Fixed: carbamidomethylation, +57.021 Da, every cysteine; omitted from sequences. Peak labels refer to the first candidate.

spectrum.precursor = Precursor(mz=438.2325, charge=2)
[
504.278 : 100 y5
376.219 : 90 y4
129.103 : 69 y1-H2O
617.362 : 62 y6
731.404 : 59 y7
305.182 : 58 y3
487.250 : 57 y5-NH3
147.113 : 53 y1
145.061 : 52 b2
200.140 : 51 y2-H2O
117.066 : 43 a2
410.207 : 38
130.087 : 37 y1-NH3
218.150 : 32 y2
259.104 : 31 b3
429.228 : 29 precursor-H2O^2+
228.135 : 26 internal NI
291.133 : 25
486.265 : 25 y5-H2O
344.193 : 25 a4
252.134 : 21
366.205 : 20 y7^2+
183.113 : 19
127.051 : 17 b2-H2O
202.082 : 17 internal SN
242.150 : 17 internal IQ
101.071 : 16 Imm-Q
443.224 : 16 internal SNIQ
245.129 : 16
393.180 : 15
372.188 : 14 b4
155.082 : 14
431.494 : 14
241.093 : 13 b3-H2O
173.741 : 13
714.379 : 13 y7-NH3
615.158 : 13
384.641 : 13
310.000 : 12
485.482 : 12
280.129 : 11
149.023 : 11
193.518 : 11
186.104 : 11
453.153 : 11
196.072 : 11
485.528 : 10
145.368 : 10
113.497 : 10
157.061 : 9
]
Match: GSNIQASAK
Est. probability: 0.99
Modified residues: none; Formula: C35H62N12O14; Precursor error: -0.5 ppm; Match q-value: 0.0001; Order taken from the database: G1-S2

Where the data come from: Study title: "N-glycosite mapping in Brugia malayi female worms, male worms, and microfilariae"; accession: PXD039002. The material is from Brugia malayi. Sample details: material: whole worms; time: adult male; treatment: PNGase F deglycosylation in 18O water; extract: total tryptic peptides (no enrichment). The proteins were cleaved with trypsin. Mass spectrometer: Q Exactive.